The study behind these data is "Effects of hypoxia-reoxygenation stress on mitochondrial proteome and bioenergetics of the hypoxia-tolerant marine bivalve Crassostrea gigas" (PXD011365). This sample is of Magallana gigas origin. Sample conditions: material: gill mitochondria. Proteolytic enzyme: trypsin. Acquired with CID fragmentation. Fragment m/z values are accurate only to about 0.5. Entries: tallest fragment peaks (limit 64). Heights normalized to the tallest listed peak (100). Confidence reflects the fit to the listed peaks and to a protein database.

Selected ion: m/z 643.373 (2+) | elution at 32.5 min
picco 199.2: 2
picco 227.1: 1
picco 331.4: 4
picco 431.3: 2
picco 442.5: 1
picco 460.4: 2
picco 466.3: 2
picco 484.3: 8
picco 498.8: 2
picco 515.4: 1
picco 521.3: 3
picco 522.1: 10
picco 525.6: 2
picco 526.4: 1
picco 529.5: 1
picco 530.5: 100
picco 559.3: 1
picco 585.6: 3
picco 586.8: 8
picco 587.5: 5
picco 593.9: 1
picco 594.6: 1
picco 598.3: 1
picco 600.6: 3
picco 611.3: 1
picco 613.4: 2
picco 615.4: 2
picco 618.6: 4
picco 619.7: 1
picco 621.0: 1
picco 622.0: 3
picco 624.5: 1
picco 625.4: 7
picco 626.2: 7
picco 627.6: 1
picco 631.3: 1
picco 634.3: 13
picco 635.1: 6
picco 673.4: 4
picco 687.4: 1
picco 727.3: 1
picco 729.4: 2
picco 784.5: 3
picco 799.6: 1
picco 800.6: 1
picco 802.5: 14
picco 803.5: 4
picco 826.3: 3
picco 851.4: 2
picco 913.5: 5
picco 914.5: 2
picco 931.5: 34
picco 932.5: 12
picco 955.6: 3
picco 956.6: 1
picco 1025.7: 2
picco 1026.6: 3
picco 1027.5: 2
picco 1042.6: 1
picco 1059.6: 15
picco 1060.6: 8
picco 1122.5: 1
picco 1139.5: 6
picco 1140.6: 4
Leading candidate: LIKEENVEALK (99%)
Mods: none
Elemental formula: C57H100N14O19
Share of listed intensity explained: 73%
Cleavages seen: 9 of 10
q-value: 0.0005
Neutral mass: 1284.731 Da
Stretches of unproven order: N6-V7
Annotated peaks:
331.4: y3
460.4: y4
673.4: y6
802.5: y7
931.5: y8
1059.6: y9
530.5: y9++
586.8: y10++
484.3: b4
613.4: b5
955.6: b8
1026.6: b9
1139.5: b10
784.5: y7-H2O
913.5: y8-H2O
521.3: y9-H2O++
634.3: precursor-H2O++
803.5: y7 isotope
932.5: y8 isotope
956.6: b8 isotope
1027.5: b9 isotope
1060.6: y9 isotope
1140.6: b10 isotope